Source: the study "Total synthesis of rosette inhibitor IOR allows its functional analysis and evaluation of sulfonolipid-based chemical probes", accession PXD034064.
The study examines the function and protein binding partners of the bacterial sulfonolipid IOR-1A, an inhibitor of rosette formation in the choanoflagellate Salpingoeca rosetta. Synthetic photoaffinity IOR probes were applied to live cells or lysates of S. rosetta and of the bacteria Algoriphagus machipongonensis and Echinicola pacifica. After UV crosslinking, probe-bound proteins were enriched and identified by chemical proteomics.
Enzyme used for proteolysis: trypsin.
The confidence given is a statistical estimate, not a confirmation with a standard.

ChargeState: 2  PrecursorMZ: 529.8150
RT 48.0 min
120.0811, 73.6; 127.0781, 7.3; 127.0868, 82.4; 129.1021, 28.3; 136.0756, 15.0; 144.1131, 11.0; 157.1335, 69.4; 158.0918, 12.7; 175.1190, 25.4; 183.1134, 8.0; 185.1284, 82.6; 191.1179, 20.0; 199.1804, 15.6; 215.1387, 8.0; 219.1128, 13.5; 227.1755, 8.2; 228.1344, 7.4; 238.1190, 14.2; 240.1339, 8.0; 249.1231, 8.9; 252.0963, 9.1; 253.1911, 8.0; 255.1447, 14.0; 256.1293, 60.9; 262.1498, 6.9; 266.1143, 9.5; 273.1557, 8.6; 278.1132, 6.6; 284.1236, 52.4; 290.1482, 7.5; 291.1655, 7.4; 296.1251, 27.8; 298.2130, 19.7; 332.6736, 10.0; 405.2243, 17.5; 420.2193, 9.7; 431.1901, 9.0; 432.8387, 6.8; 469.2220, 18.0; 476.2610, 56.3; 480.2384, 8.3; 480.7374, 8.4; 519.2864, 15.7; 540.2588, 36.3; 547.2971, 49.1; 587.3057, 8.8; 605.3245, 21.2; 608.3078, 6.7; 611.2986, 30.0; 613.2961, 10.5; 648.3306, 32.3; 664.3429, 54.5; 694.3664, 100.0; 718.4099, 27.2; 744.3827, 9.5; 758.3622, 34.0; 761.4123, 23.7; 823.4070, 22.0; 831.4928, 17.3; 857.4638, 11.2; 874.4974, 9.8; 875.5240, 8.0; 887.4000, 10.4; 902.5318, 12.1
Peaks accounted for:
* 129.1021 = y1-H2O+
* 157.1335 = a2+
* 185.1284 = b2+
* 273.1557 = y3-H2O+
* 291.1655 = y3+
* 298.2130 = b3+
* 519.2864 = y5+
* 648.3306 = y6+
* 744.3827 = y7-NH3+
* 761.4123 = y7+
* 857.4638 = y8-NH3+
* 874.4974 = y8+
Leading candidate: IALLEGK[+43.0058]GSK
Estimated probability: 90%
PTMs: carbamylation on K7
Formula: C46H83N13O15
Precursor error: +2.2 ppm
Share of listed intensity explained: 22%
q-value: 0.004
Stretches of unproven order: I1-A2, G6-K7, G8-K10